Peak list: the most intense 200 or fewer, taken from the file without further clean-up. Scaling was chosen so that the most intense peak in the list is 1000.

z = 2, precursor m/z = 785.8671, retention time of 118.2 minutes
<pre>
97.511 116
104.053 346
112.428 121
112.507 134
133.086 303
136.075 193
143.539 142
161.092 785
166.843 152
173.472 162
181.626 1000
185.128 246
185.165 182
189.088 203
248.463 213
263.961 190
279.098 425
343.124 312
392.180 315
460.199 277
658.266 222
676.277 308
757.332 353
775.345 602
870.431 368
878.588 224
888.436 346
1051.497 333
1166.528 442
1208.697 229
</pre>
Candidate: DTSGVSEVIYDMIAA [99%]
PTMs: none | Calculated monoisotopic mass: 1569.7232 Da | Intensity explained: 66% | Backbone bonds with an ion: 7 of 14 | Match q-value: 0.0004 | Precursor neutral mass: 1569.720 Da | Order not fixed by the main ion series: D1-V5, S6-E7, M12-I13
Peaks accounted for: 161.092 y2, 460.199 b5, 676.277 b7, 775.345 b8, 888.436 b9, 1051.497 b10, 1166.528 b11, 343.124 b4-H2O, 658.266 b7-H2O, 757.332 b8-H2O, 870.431 b9-H2O, 189.088 a2, 185.128 int(IA), 279.098 int(YD), 392.180 int(IYD), 104.053 imm M, 136.075 imm Y

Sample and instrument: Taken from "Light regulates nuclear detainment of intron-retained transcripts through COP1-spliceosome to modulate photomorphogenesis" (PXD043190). The sample under study is from Arabidopsis thaliana. Sample details: genotype: DCS2 overexpression (YFP tag); treatment: immunoprecipitation bait DCS2 (YFP tag). Proteins were subjected to digestion with trypsin. Fragmentation: HCD; instrument: Orbitrap Fusion.